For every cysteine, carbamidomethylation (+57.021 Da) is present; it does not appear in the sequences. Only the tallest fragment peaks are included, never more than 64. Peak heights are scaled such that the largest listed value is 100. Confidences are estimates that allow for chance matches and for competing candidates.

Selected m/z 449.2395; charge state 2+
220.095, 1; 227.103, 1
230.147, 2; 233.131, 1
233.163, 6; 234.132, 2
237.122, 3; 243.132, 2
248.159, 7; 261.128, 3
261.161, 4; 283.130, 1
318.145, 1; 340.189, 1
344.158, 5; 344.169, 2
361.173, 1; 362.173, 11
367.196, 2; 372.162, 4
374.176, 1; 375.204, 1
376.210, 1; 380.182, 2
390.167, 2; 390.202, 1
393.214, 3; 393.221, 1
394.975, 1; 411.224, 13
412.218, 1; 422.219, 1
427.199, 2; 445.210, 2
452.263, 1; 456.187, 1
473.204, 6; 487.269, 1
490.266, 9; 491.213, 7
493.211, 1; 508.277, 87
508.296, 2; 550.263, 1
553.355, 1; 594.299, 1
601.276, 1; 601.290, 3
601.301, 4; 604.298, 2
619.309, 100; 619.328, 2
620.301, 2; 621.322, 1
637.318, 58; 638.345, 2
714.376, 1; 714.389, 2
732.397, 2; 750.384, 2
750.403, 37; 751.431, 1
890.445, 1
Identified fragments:
ion	m/z
y2+ +TK	248.159
y3+ +Y	411.224
y4+ +P	508.277
y5+ +E	637.318
y6+ +I	750.403
b2+ +FI	261.161
b3+ +E	390.202
y2-H2O+	230.147
y3-H2O+	393.214
y4-H2O+	490.266
y5-H2O+	619.309
y6-H2O+	732.397
a2+	233.163
EP internal	227.103
IE internal	243.132
IEP internal	340.189
PYT-H2O internal	344.158
PYT internal	362.173
EPY internal	390.167
EPYT internal	491.213
Peptide: FIEPYTK, high
Elemental formula: C44H64N8O12; Calculated mass: 896.4644 Da; Explained intensity: 82%; Backbone bonds with an ion: 5 of 6; Specificity: one end was not made by the enzyme; Stretches of unproven order: T6-K7

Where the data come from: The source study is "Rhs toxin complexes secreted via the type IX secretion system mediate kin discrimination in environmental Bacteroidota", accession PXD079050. Sampled organism(s): Chryseobacterium nematophagum. The protease used was trypsin. Mass spectrometer used: timsTOF HT.